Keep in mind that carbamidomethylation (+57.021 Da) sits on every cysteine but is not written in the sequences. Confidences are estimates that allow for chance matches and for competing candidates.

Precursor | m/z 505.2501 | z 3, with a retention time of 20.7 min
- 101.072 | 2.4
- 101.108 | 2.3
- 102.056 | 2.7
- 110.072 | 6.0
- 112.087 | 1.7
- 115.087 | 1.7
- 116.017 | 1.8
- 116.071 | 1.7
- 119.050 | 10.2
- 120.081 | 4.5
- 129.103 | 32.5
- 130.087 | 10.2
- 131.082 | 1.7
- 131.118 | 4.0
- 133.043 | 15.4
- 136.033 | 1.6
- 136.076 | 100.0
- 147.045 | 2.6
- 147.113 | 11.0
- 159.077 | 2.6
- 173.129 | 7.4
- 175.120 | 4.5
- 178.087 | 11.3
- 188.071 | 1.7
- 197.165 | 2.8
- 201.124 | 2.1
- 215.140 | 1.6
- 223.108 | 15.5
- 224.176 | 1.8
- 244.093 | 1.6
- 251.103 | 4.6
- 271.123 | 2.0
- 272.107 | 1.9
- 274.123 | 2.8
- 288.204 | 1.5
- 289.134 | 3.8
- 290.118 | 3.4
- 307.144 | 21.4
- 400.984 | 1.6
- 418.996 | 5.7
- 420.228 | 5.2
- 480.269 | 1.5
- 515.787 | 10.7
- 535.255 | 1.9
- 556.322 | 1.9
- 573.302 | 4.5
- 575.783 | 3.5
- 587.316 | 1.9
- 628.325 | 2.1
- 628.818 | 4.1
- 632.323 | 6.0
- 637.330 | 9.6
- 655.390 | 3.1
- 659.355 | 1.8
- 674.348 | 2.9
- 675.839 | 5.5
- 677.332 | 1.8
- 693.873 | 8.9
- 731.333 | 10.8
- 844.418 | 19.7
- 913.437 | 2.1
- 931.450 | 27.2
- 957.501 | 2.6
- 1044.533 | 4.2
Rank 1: YSISRTEAADLCK
Match probability: 0.99
Modifications: only the fixed ones
Precursor mass error: +2.8 ppm
Intensity explained: 57%
Cleavages seen: 8 of 12
Organism: Homo sapiens
Ions assigned: K immonium at 101.11, E immonium at 102.06, R-NH3 immonium at 112.09, y1-H2O+ at 129.10, y1-NH3+ at 130.09, C(cam) immonium at 133.04, Y immonium at 136.08, y1+ at 147.11, internal-SI-CO at 173.13, internal-SI at 201.12, a2+ at 223.11, b2+ at 251.10, internal-LC at 274.12, y2-H2O+ at 289.13, y2-NH3+ at 290.12, y2+ at 307.14, y3+ at 420.23, y4+ at 535.26, y10++ at 575.78, y11++ at 632.32, y12++ at 675.84, y6+ at 677.33

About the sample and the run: The sample derives from Homo sapiens. The study asks why the celiac disease associated HLA-DQ variants DQ2.5, DQ2.2 and DQ7.5 carry different disease risks by comparing the self-peptides they present. HLA-DQ molecules were affinity purified from nine EBV-transformed B-lymphoblastoid cell lines, three per DQ type, and the bound peptides were eluted. Each cell line had two biological experiments, each run in triplicate by LC-MS/MS, for label-free relative quantification and binding motif analysis. Experimental condition: strain: EBV-transformed B-lymphoblastoid cell line; material: cells; medium: RPMI with 10% fetal calf serum; extract: HLA-DQ bound peptides, anti-DQ affinity purification and acid elution; method: nano-LC C18, Q Exactive data-dependent acquisition, positive mode. Fragmentation was done with HCD.